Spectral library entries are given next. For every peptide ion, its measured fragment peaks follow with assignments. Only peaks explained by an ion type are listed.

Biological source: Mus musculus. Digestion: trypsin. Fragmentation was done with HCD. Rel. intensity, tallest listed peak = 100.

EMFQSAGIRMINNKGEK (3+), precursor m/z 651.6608
101.071 / 10 [immonium Q]
102.055 / 9 [a1]
104.053 / 7 [immonium M]
120.081 / 100 [immonium F]
129.066 / 5 [internal-AG]
129.102 / 32 [y1-H2O]
130.086 / 15 [y1-NH3]
141.066 / 3 [internal-SA-H2O]
147.113 / 23 [y1]
159.076 / 4 [internal-SA]
198.087 / 4 [internal-QS-H2O]
216.098 / 10 [internal-QS]
233.095 / 27 [a2]
243.080 / 4 [b2-H2O]
258.145 / 5 [y2-H2O]
261.090 / 10 [b2]
276.134 / 12 [internal-FQ]
276.155 / 3 [y2]
333.176 / 19 [y3]
390.148 / 4 [b3-H2O]
461.271 / 4 [y4]
630.348 / 6 [y11++]
665.866 / 7 [y12++]
689.356 / 4 [y6]
700.867 / 7 [y13-NH3++]
709.382 / 25 [y13++]
764.898 / 9 [y14-NH3++]
773.417 / 7 [y14++]
773.913 / 8 [y14++ iso1]
838.432 / 3 [y15-NH3++]
846.947 / 10 [y15++]
Match confidence: secure, 99%

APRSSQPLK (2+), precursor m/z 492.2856
101.071 / 3 [immonium Q]
129.102 / 21 [y1-H2O]
130.086 / 24 [y1-NH3]
141.102 / 4 [a2]
147.113 / 26 [y1]
169.097 / 4 [b2]
183.149 / 17 [internal-PL-CO]
211.144 / 6 [internal-PL]
242.186 / 1 [y2-H2O]
260.197 / 7 [y2]
305.159 / 7 [b6-H2O++]
305.650 / 10 [b6-NH3++]
308.172 / 2 [b3-NH3]
314.164 / 12 [b6++]
325.199 / 3 [b3]
353.685 / 3 [b7-H2O++]
354.177 / 2 [b7-NH3++]
357.249 / 13 [y3]
362.690 / 9 [b7++]
412.231 / 1 [b4]
448.254 / 3 [y8-NH3++]
456.766 / 2 [y8++]
471.268 / 2 [a5]
481.251 / 2 [b5-H2O]
483.771 / 2 [precursor-NH3++]
499.262 / 9 [b5]
556.283 / 8 [internal-PRSSQ]
599.326 / 21 [a6]
609.312 / 3 [b6-H2O]
610.294 / 3 [b6-NH3]
627.321 / 100 [b6]
659.372 / 2 [y6]
724.373 / 2 [b7]
809.463 / 28 [a8]
837.458 / 12 [b8]
Match confidence: secure, 99%

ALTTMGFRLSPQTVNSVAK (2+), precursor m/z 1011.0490
129.103 / 64 [y1-H2O]
130.086 / 33 [y1-NH3]
147.113 / 66 [y1]
157.134 / 55 [a2]
185.092 / 14 [internal-SP]
185.129 / 54 [b2]
187.108 / 7 [internal-SV]
200.140 / 15 [y2-H2O]
201.124 / 14 [y2-NH3]
202.083 / 23 [internal-NS]
218.150 / 100 [y2]
226.119 / 12 [internal-PQ]
268.166 / 11 [b3-H2O]
283.140 / 11 [internal-VNS-H2O]
301.150 / 13 [internal-VNS]
317.218 / 13 [y3]
369.213 / 35 [b4-H2O]
404.251 / 26 [y4]
501.265 / 8 [y5-NH3]
518.294 / 14 [y5]
652.344 / 10 [b12++]
878.456 / 15 [b8]
918.990 / 8 [y17++]
943.517 / 11 [y9]
1002.542 / 10 [precursor-NH3++]
1050.576 / 9 [a10]
1078.571 / 84 [b10]
1303.679 / 10 [b12]
1304.686 / 11 [b12 iso1]
1404.718 / 10 [b13]
1475.796 / 8 [a14]
1476.793 / 11 [a14 iso1]
1503.789 / 9 [b14]
1504.802 / 13 [b14 iso1]
Match confidence: secure, 99%

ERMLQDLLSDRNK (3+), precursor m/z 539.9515
101.071 / 11 [immonium Q]
102.056 / 5 [a1]
104.053 / 3 [immonium M]
129.103 / 20 [y1-H2O]
130.087 / 12 [y1-NH3]
147.113 / 12 [y1]
201.124 / 8 [internal-LS]
216.098 / 3 [internal-QD-CO]
242.150 / 3 [internal-LQ]
244.093 / 7 [internal-QD]
268.141 / 3 [b2-H2O]
269.125 / 9 [b2-NH3]
272.135 / 4 [internal-DR]
286.151 / 9 [b2]
310.162 / 4 [y5++]
320.665 / 3 [b5-H2O++]
359.168 / 7 [internal-SDR]
366.704 / 5 [y6++]
387.185 / 3 [b6++]
389.197 / 3 [a3]
399.180 / 7 [b3-H2O]
400.163 / 3 [b3-NH3]
400.231 / 4 [y3-NH3]
417.192 / 9 [b3]
417.257 / 13 [y3]
472.252 / 3 [internal-LSDR]
473.214 / 3 [internal-SDRN]
502.281 / 9 [a4]
512.266 / 14 [b4-H2O]
529.293 / 6 [internal-RMLQ]
530.275 / 16 [b4]
532.286 / 8 [y4]
602.289 / 10 [y5-NH3]
619.317 / 62 [y5]
658.334 / 7 [b5]
714.390 / 4 [y6-H2O]
715.374 / 7 [y6-NH3]
732.401 / 35 [y6]
755.350 / 4 [b6-H2O]
756.336 / 7 [b6-NH3]
773.362 / 100 [b6]
845.487 / 4 [y7]
886.445 / 16 [b7]
960.514 / 5 [y8]
Match confidence: secure, 99%

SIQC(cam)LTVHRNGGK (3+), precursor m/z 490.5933
101.071 / 9 [immonium Q]
110.072 / 6 [immonium H]
129.103 / 7 [y1-H2O]
130.087 / 3 [y1-NH3]
133.043 / 2 [immonium C(cam)]
147.113 / 3 [y1]
173.129 / 100 [a2]
197.129 / 2 [internal-LT-H2O]
201.124 / 9 [b2]
204.135 / 1 [y2]
215.139 / 2 [internal-LT]
246.127 / 9 [internal-C(cam)L-CO]
261.156 / 2 [y3]
274.122 / 2 [internal-C(cam)L]
289.097 / 6 [internal-QC(cam)]
311.172 / 2 [b3-H2O]
334.683 / 6 [y6++]
357.159 / 5 [internal-C(cam)LT-H2O]
375.170 / 2 [internal-C(cam)LT]
375.199 / 3 [y4]
384.217 / 4 [y7++]
402.181 / 2 [internal-IQC(cam)]
434.741 / 6 [y8++]
514.273 / 2 [y5-NH3]
531.300 / 9 [y5]
571.299 / 7 [y10++]
626.323 / 12 [y11-H2O++]
626.818 / 20 [y11-NH3++]
635.328 / 4 [y11++]
651.333 / 5 [y6-NH3]
668.359 / 23 [y6]
750.402 / 2 [y7-NH3]
767.428 / 10 [y7]
851.450 / 3 [y8-NH3]
868.475 / 16 [y8]
981.560 / 8 [y9]
Match confidence: secure, 99%